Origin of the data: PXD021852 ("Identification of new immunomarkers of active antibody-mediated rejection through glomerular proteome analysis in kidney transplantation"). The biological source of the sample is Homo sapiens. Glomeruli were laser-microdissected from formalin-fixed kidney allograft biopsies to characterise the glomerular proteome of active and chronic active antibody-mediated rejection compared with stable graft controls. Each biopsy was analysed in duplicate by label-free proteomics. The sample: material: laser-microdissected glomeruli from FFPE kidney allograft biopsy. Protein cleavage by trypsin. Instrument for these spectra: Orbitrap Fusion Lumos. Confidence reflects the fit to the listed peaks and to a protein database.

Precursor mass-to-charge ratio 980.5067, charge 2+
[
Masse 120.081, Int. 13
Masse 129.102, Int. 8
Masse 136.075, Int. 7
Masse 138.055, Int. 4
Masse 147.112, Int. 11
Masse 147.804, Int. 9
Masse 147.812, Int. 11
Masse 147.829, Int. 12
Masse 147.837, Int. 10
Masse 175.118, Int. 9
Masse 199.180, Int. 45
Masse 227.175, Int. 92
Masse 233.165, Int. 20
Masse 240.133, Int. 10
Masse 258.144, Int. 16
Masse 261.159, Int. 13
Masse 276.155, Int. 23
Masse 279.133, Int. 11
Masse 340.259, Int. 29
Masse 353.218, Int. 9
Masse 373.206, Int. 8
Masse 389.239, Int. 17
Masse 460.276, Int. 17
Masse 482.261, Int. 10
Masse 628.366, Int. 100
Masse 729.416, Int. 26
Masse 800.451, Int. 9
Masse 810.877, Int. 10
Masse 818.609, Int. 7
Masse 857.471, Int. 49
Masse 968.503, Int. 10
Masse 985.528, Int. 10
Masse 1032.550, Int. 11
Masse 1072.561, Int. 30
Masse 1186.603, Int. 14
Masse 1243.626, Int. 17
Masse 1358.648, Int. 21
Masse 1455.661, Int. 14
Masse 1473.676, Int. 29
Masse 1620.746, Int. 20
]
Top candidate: LLLFS(+27.99)DGNSQGATPAAIEK
Probability: 0.90
Modified residues: formylation on S5 | Chemical formula: C86H138N22O30 | Monoisotopic mass: 1958.9949 Da | Precursor error: +2.0 ppm | Intensity explained: 87% | Backbone bonds with an ion: 16 of 18 | Measured neutral mass: 1958.999 Da | Residues whose order the peaks leave open: P14-A15
Explained peaks:
  120.08 imm. F
  129.10 y1-H2O
  147.11 y1
  199.18 a2
  227.18 b2
  233.17 int LF-CO
  240.13 int PAA
  258.14 y2-H2O
  261.16 int LF
  276.16 y2
  340.26 b3
  353.22 int PAAI
  389.24 y3
  460.28 y4
  482.26 int PAAIE
  628.37 y6
  729.42 y7
  800.45 y8
  810.88 y16 2+
  857.47 y9
  968.50 y10-NH3
  985.53 y10
  1072.56 y11
  1186.60 y12
  1243.63 y13
  1358.65 y14
  1455.66 y15-H2O
  1473.68 y15
  1620.75 y16